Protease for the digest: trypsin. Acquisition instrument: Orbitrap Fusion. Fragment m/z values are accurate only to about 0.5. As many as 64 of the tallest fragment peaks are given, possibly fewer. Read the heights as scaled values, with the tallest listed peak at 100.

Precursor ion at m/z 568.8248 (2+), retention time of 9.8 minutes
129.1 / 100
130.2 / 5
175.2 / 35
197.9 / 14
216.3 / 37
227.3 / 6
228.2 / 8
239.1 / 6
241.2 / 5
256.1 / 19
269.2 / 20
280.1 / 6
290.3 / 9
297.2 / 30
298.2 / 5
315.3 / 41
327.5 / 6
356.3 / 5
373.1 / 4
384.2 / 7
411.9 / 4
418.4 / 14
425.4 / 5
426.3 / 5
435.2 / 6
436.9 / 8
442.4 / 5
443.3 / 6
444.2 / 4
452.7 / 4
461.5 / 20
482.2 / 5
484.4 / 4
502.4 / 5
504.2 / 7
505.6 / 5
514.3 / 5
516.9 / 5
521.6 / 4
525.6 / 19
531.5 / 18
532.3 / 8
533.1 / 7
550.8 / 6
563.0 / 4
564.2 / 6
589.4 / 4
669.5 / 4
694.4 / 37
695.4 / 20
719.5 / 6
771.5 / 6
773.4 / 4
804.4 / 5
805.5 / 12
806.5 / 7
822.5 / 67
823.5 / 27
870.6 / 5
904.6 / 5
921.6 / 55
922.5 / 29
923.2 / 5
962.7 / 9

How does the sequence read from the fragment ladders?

The neutral mass is 1135.635 Da for the 2+ precursor at m/z 568.8248.

With water plus a proton (19.018) as the starting point, the y ladder from the C-terminus reads:
y1 175.2: +156.2 = R
y2 290.3: +115.1 = D
y3 418.4: +128.1 = K/Q
y4 531.5: +113.1 = L/I
y5 694.4: +162.9 = Y
y6 822.5: +128.1 = K/Q
y7 921.6: +99.1 = V
From the end of the y ladder to the whole peptide (MH+): 215.0 = a gap consistent with K/Q + S, or N + T

b ions in order from the N-terminus, measured from a proton (1.007):
b2 216.3: +215.3 = a gap consistent with K/Q + S, or N + T
b3 315.3: +99.0 = V
b4 443.3: +128.0 = K/Q
b6 719.5: +276.2 = a gap consistent with E + F, or E + M(+15.99), or L/I + Y
b8 962.7: +243.2 = a gap consistent with D + K/Q, or E + N, or G + W, or R + S
Mass difference, last b ion to MH+ minus H2O: 155.9 = R

Result: (215.3 Da)V(K/Q)YL(K/Q)DR, incomplete where a mass is shown. Each L may be isoleucine.

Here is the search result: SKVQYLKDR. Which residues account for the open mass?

Gap 215.3 -> SK (215.127)
Peptide mass: 1135.635 Da (calculated).

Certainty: 99%
Annotated peaks:
ion	m/z
y1	175.2
y2	290.3
y3	418.4
y4	531.5
y5	694.4
y6	822.5
y6^2	411.9
y7	921.6
y7^2	461.5
y8^2	525.6
b2	216.3
b3	315.3
b4	443.3
b6	719.5
b8	962.7
y6-17	805.5
y7-17	904.6
b3-18	297.2
b4-18	425.4
b5-17	589.4
y4 M+1	532.3
y5 M+1	695.4
y6-17 M+1	806.5
y6 M+1	823.5
y7 M+1	922.5